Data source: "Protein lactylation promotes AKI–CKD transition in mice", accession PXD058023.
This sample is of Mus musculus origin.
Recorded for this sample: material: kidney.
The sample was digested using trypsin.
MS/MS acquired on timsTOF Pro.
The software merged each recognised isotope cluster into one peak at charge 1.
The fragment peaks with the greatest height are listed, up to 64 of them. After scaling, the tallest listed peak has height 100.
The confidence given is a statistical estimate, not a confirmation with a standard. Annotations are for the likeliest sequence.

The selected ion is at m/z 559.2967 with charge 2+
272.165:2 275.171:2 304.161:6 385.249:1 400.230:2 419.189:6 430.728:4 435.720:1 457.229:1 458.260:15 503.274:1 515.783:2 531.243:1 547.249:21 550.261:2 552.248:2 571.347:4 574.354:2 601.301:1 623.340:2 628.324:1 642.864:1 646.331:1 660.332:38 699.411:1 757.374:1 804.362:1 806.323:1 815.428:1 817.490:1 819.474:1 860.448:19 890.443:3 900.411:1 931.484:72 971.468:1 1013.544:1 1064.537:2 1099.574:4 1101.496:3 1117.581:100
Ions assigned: y2+ = 304.161 | y3+ = 419.189 | y4+ = 547.249 | y5+ = 660.332 | y6+ = 860.448 | y6++ = 430.728 | y7+ = 931.484 | y8++ = 515.783 | b4+ = 458.260 | b5+ = 571.347 | b6+ = 699.411 | precursor+ = 1117.581
Peptide call: SVAK(+72.02)LQDER, 0.75
Precursor neutral mass: 1116.579 Da